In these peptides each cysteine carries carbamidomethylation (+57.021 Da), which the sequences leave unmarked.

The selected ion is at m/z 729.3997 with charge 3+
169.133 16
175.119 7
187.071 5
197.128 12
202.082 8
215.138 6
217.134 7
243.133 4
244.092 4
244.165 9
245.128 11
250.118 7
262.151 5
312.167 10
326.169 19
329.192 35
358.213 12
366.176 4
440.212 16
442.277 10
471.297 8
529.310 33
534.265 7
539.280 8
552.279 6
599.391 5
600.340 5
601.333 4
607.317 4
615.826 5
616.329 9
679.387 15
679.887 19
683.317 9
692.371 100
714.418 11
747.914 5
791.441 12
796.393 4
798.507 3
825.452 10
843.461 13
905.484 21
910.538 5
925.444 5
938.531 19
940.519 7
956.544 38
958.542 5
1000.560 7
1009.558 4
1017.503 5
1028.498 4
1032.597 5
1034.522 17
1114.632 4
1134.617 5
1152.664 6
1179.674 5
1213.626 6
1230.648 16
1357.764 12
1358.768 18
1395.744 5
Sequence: ELDKPFLLPVENVYSIPGR
Conf.: 99%
Other contenders: -
PTMs: none | Formula: C102H160N24O29 | Theoretical neutral mass: 2185.1783 Da | Error: -0.5 ppm
Assigned peaks: y(6) 692.371 | b(8) 956.544 | y(3) 329.192 | y(5) 529.310 | y(8) 905.484 | PVE internal 326.169 | b(8)-H2O 938.531 | y(9) 1034.522 | y(11) 1230.648 | PV-CO internal 169.133 | PVEN internal 440.212 | b(7) 843.461 | PFL internal 358.213 | y(7) 791.441 | PV internal 197.128 | PF internal 245.128 | y(3)-NH3 312.167 | y(4) 442.277 | b(7)-H2O 825.452 | PVENV internal 539.280 | PFLL internal 471.297 | PF-CO internal 217.134 | y(1) 175.119 | y(11)-NH3 1213.626 | a(2) 215.138 | b(10) 1152.664 | y(11)++ 615.826 | b(13)++ 747.914 | b(12) 1395.744 | y(9)-NH3 1017.503 | y(11)-NH3++ 607.317 | b(2) 243.133 | EN internal 244.092

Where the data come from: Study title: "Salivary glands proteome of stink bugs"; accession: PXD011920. Sample details: material: salivary glands (mature females); extract: soluble protein, trypsin digest. The protease used was trypsin. Data acquired on Q Exactive Plus.